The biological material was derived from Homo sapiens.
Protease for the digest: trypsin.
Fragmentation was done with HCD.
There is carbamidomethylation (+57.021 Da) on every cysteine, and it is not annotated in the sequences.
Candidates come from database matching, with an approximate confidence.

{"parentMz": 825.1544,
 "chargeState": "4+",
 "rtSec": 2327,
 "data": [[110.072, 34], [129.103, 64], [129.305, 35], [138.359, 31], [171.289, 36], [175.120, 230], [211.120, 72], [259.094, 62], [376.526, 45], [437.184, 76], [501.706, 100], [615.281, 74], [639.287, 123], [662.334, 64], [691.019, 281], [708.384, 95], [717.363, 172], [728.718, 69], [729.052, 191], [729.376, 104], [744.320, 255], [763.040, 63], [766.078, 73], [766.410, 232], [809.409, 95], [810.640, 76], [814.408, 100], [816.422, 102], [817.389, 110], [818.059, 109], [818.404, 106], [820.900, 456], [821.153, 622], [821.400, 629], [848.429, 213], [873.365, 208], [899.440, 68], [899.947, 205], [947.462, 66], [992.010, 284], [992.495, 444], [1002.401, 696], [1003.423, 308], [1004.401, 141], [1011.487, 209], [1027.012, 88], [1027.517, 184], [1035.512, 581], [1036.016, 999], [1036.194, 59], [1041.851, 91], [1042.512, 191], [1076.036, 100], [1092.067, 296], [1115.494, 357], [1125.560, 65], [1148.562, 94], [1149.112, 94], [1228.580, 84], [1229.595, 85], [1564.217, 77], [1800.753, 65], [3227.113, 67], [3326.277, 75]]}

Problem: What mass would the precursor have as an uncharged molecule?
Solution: Taking the proton mass 1.00728 off the m/z and then multiplying by 4 gives 3296.588 Da.

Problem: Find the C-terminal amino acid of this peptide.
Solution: Residue: arginine (R).

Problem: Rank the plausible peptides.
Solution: {"AREEEEEELLSGKINRHEHYFNQFHR": "99%"}

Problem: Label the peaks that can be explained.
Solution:
110.072,Imm-H
175.120,y1+
211.120,b2-NH3+
259.094,int EE
437.184,b7++
501.706,b8++
615.281,b5+
639.287,y9++
717.363,b18+++
744.320,b6+
763.040,b19+++
766.078,y18+++
817.389,b20+++
820.900,p-NH3++++
821.153,p-NH3++++ iso1
821.400,p-NH3++++ iso2
848.429,y6+
873.365,b7+
899.440,y13++
992.010,y15++
1002.401,b8+
1011.487,y7+
1027.012,y16-NH3++
1027.517,y16-NH3++ iso1
1035.512,y16++
1036.016,y16++ iso1
1041.851,b25+++
1092.067,y17++
1115.494,b9+
1148.562,y8+
1228.580,b10+

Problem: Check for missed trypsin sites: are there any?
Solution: The number of missed sites is 3: after R2, K13 and R16.

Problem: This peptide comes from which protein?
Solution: Calreticulin-3 (CALR3, Q96L12), residues 355 to 380.

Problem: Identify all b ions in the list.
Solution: b5, b6, b7, b8, b9, b10, b18, b19, b20 and b25.